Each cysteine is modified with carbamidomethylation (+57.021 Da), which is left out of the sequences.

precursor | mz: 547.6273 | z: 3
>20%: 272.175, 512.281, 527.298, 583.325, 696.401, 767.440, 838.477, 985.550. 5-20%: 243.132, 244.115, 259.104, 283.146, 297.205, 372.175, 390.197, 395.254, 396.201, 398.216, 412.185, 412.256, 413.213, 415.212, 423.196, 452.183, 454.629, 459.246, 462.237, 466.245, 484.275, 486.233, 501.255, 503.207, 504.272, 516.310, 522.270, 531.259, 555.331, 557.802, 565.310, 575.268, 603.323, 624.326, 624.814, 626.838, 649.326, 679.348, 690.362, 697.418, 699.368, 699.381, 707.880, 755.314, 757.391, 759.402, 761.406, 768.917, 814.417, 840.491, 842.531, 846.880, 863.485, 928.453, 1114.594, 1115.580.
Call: NIWIEFAALAVEHK, probability 0.90
Molecular formula: C78H117N19O20 | Precursor error: -7.4 ppm | Neutral mass: 1639.860 Da
What each peak is: {"int IE": 243.132, "b3-H2O": 396.201, "y3": 413.213, "y9-H2O++": 484.275, "y4": 512.281, "b4": 527.298, "y10++": 557.802, "y5-H2O": 565.310, "y5": 583.325, "y6": 696.401, "y7": 767.440, "y8": 838.477, "b8-NH3": 928.453, "y9": 985.550, "y10": 1114.594}

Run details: Species of origin: Adineta vaga. Conditions of this sample: material: whole animal soluble protein extract. The protein sample was treated with trypsin for digestion. Instrument used: timsTOF Pro.